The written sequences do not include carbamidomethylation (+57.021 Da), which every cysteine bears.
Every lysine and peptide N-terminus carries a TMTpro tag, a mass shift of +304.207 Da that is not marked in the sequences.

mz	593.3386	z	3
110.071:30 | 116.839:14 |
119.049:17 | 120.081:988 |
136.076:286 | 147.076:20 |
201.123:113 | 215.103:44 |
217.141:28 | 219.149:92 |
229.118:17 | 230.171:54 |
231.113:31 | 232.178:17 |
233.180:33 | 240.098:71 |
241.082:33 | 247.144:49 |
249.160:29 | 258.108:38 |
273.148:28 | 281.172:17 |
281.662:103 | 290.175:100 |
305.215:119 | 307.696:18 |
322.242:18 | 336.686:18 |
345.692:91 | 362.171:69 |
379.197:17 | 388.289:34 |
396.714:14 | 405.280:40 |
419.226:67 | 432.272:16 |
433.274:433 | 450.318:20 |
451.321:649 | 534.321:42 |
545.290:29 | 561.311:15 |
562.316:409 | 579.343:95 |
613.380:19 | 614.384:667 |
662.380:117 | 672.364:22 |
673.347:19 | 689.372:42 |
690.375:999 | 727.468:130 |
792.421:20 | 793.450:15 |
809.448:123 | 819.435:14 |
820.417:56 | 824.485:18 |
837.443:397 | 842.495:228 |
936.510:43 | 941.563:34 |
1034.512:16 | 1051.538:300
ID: QEQFVDLYK (99%)
Modifications: only the fixed ones | Formula: C70[13C]14H130N14[15N]4O23 | Protein: Endoplasmic reticulum transmembrane helix translocase (ATP13A1, Q9HD20) | Protein positions: 1084-1092 | Taxon: Homo sapiens | Residues whose order the peaks leave open: none
Fragment ions: 451.321 y1, 614.384 y2, 307.696 y2(2+), 727.468 y3, 842.495 y4, 941.563 y5, 433.274 b1, 562.316 b2, 690.375 b3, 837.443 b4, 936.510 b5, 1051.538 b6, 824.485 y4-18, 545.290 b2-17, 672.364 b3-18, 673.347 b3-17, 819.435 b4-18, 820.417 b4-17, 1034.512 b6-17, 405.280 a1, 534.321 a2, 662.380 a3, 809.448 a4, 201.123 int. DL-28, 215.103 int. VD, 219.149 int. FV-28, 229.118 int. DL, 240.098 int. EQ-18, 247.144 int. FV, 258.108 int. EQ, 362.171 int. FVD, 120.081 imm(F), 136.076 imm(Y), 305.215 whole tag

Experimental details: The sample derives from Homo sapiens. Recorded for this sample: material: cells. Protein digestion was performed with trypsin. Fragmentation was carried out by HCD.